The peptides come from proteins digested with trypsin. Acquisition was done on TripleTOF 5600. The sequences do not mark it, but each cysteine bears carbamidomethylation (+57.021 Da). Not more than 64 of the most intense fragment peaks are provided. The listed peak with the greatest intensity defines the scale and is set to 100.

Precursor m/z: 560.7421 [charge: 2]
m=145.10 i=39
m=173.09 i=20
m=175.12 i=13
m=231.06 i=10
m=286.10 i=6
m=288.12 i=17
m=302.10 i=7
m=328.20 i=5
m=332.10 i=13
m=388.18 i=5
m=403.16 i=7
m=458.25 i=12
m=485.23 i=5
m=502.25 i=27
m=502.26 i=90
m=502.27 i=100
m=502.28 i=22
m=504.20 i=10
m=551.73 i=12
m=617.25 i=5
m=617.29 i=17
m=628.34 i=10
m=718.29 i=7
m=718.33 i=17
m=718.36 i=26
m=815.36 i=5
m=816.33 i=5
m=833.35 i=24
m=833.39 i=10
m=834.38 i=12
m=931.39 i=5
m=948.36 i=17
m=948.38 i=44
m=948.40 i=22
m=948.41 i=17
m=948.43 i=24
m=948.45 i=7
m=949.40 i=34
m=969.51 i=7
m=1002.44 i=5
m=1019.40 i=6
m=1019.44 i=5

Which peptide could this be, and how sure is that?
TADDTDPTER (confidence 99%)

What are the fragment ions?
m/z 145.10: a2
m/z 173.09: b2
m/z 175.12: y1
m/z 231.06: internal DD
m/z 288.12: b3
m/z 302.10: internal ADD
m/z 332.10: internal DDT
m/z 388.18: y3-NH3
m/z 403.16: b4
m/z 485.23: y4-NH3
m/z 502.26: y4
m/z 504.20: b5
m/z 551.73: p-H2O++
m/z 617.29: y5
m/z 718.33: y6
m/z 815.36: y7-H2O
m/z 816.33: y7-NH3
m/z 833.35: y7
m/z 931.39: y8-NH3
m/z 948.40: y8
m/z 1019.44: y9

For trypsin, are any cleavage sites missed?
No missed cleavages.

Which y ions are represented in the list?
y1, y4, y5, y6, y7, y8 and y9.